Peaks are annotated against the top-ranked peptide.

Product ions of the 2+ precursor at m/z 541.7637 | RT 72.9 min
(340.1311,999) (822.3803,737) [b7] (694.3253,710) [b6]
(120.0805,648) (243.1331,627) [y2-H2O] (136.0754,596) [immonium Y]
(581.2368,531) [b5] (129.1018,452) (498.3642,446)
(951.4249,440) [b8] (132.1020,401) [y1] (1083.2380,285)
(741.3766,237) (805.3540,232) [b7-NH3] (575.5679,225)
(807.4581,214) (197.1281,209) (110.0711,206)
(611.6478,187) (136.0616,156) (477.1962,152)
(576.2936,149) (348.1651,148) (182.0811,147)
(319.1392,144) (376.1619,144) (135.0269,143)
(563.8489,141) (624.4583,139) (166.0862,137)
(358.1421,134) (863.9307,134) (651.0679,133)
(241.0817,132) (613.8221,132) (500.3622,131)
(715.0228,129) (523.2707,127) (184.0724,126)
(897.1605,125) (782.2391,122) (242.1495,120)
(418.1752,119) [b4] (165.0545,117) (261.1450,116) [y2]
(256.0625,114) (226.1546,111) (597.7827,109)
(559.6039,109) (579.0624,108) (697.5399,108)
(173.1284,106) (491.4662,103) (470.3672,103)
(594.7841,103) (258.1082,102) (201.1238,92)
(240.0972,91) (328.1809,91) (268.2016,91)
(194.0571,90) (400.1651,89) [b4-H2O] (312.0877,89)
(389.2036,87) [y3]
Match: KACDYIQEL [99%]
Calculated monoisotopic mass: 1081.5114 Da | Mass error: +1.3 ppm | Share of listed intensity explained: 34% | Cleavages seen: 5 of 8 | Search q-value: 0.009 | Protein: Upstream stimulatory factor 1 (USF1, P22415) | Position in protein: 246-254 | Observed mass: 1081.513 Da

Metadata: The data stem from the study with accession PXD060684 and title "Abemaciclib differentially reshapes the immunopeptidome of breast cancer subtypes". Derived from Homo sapiens. Sample conditions: strain: CAMA-1; material: cell line; health: breast adenocarcinoma (HR+); treatment: abemaciclib. The samples were not digested with a protease. Acquired on LTQ FT.